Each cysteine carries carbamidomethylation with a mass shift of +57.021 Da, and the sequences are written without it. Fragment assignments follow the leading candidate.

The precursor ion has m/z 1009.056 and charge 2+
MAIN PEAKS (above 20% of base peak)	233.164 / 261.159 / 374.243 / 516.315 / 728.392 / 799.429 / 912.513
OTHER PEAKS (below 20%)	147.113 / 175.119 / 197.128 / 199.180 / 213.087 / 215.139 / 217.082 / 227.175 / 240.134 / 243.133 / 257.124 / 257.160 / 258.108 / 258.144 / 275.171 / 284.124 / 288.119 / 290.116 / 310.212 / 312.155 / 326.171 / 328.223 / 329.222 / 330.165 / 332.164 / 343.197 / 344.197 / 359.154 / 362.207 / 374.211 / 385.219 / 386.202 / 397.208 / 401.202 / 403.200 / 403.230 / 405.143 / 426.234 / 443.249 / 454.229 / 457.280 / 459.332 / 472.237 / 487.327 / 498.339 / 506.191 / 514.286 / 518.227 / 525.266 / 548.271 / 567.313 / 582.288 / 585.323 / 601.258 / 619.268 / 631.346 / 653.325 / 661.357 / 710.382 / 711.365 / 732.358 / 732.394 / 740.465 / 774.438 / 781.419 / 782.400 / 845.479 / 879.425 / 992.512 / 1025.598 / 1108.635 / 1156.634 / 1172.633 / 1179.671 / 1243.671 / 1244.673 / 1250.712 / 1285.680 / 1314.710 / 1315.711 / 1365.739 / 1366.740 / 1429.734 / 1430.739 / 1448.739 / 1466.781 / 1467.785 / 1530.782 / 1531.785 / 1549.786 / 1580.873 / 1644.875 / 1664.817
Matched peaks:
147.113 → y1 +K
275.171 → y2 +Q
403.230 → y3 +Q
516.315 → y4 +L
631.346 → y5 +D
728.392 → y6 +P
799.429 → y7 +A
912.513 → y8 +I
1025.598 → y9 +I
1172.633 → y10 +M[Oxidation]
1243.671 → y11 +A
1314.710 → y12 +A
1429.734 → y13 +D
1530.782 → y14 +T
261.159 → b2 +FI
374.243 → b3 +I
487.327 → b4 +L
774.438 → b7 +TDA
845.479 → b8 +A
992.512 → b9 +M[Oxidation]
257.160 → y2-18
258.144 → y2-17
385.219 → y3-18
386.202 → y3-17
710.382 → y6-18
711.365 → y6-17
781.419 → y7-18
782.400 → y7-17
1108.635 → y10-64
1179.671 → y11-64
1250.712 → y12-64
1365.739 → y13-64
1466.781 → y14-64
233.164 → a2
459.332 → a4
197.128 → internal-LT-18
199.180 → internal-II-28
213.087 → internal-PD
215.139 → internal-LT
217.082 → internal-TD
227.175 → internal-II
257.124 → internal-QQ
258.108 → internal-DAA
284.124 → internal-APD
288.119 → internal-TDA
290.116 → internal-AAM[Oxidation]
310.212 → internal-ILT-18
312.155 → internal-LTD-18
326.171 → internal-PDL
328.223 → internal-ILT
330.165 → internal-LTD
332.164 → internal-AM[Oxidation]I
359.154 → internal-TDAA
374.211 → internal-M[Oxidation]II
397.208 → internal-IAPD
401.202 → internal-LTDA
403.200 → internal-AAM[Oxidation]I
405.143 → internal-DAAM[Oxidation]
443.249 → internal-ILTD
454.229 → internal-PDLQ
582.288 → internal-PDLQQ
1244.673 → y11 13C
1315.711 → y12 13C
1366.740 → y13-64 13C
1430.739 → y13 13C
1467.785 → y14-64 13C
1531.785 → y14 13C
Possible identities:
* FIILTDAAM[Oxidation]IIAPDLQQK [near certain]
Modifications: oxidation on M9
Elemental formula: C92H153N21O27S
Share of listed intensity explained: 82%
Bonds covered: 16 of 17
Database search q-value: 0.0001
Organism: Coprothermobacter proteolyticus

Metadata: A cellulose-degrading, methane-producing microbial consortium (SEM1b) enriched from a biogas reactor was grown on spruce cellulose and sampled over its life cycle at eight time points in triplicate flasks. Metaproteomics, with metatranscriptomics and metabolomics, was used to estimate absolute protein and RNA levels and protein-to-RNA ratios per population over time. Sample conditions: organism: SEM1b microbial consortium (Ruminiclostridium thermocellum, Coprothermobacter proteolyticus, Methanothermobacter thermautotrophicus and others); material: cells from culture; medium: spruce cellulose medium; time: 13 h. Protein digestion was performed with trypsin. Mass spectrometer: Q Exactive. Fragmentation method: HCD.